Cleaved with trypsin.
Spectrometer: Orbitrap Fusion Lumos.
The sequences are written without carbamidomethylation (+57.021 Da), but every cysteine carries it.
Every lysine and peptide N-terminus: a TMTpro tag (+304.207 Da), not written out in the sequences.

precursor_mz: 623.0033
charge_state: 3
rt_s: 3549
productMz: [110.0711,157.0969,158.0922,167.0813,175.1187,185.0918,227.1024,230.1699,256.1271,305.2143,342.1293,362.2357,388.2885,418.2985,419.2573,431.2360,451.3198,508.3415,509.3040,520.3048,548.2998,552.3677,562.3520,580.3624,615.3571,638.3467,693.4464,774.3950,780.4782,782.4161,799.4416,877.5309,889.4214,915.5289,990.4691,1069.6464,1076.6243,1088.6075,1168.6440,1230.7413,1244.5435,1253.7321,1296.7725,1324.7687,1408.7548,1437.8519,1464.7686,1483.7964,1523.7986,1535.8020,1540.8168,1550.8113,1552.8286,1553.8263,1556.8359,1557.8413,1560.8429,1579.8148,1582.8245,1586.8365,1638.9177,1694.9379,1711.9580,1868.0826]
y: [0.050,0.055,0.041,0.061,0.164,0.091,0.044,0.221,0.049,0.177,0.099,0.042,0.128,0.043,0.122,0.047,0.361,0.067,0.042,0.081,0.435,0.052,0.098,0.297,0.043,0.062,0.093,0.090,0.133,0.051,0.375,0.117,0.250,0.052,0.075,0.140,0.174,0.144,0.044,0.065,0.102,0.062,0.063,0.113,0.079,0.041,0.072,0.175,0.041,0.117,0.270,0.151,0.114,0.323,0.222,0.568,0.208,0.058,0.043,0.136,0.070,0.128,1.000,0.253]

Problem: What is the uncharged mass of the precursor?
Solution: Take the m/z, subtract 1.00728, multiply what remains by 3, and you get 1865.988 Da.

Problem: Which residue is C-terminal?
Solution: K, lysine.

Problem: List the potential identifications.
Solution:
- NEPEDTPSIEK | 0.99

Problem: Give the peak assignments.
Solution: 548.2998 (b2), 451.3198 (y1), 580.3624 (y2), 889.4214 (b5), 305.2143 (cleaved tag), 780.4782 (y4), 419.2573 (b1), 877.5309 (y5), 342.1293 (internal PED), 562.3520 (y2-H2O), 693.4464 (y3), 774.3950 (b4), 520.3048 (a2), 990.4691 (b6)